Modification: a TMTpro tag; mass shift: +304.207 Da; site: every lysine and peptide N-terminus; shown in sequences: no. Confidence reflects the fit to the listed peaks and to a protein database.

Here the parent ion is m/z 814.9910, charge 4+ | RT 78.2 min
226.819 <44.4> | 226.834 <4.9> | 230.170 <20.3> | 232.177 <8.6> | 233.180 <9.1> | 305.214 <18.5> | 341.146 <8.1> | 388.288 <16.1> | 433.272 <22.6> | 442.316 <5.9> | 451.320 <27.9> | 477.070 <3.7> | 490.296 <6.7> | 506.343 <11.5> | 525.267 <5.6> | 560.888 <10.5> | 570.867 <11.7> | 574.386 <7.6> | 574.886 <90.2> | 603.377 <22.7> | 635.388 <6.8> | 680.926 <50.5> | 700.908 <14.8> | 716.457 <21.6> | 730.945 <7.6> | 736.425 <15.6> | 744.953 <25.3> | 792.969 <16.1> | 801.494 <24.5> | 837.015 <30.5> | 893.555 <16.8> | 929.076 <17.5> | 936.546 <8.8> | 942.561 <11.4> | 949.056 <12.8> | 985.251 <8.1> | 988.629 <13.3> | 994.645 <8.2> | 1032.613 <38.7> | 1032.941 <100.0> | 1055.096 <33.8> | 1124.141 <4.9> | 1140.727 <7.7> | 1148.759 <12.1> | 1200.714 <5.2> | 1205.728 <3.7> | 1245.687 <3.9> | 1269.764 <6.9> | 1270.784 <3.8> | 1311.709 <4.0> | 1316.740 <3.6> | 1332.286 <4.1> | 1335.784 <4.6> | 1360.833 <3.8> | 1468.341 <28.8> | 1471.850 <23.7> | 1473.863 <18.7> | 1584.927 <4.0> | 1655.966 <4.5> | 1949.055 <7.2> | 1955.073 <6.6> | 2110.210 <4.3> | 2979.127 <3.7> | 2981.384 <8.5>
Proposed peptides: {"QGLLKPDQLALAMEEQKK": 0.99}
PTMs: only the fixed ones; Share of listed intensity explained: 58%; Backbone bonds with an ion: 16 of 17; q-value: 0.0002; Protein: Type IV pilus biogenesis protein PilB (pilB, Q6MMW4); Neutral mass: 3255.935 Da; Stretches of unproven order: P6-D7
Assigned peaks:
- y1, 451.320
- y2++, 442.316
- y3++, 506.343
- y4, 1140.727
- y4++, 570.867
- y5, 1269.764
- y5++, 635.388
- y6++, 700.908
- y7, 1471.850
- y7++, 736.425
- y8, 1584.927
- y8++, 792.969
- y9, 1655.966
- y11++, 949.056
- y13++, 1055.096
- b1, 433.272
- b2, 490.296
- b3, 603.377
- b4, 716.457
- b5, 1148.759
- b5++, 574.886
- b7, 1360.833
- b7++, 680.926
- b8++, 744.953
- b9++, 801.494
- b10++, 837.015
- b11++, 893.555
- b12++, 929.076
- y3-NH3, 994.645
- int PDQ, 341.146
- int PDQLA, 525.267
- cleaved tag, 305.214

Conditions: Sample species: Bdellovibrio bacteriovorus HD100. Experimental condition: strain: HD100 and K-12 MG1655; material: cell pellet; genotype: wild type; medium: Ca/HEPES buffer. Protein cleavage by trypsin. Analysis was carried out on Orbitrap Fusion Lumos.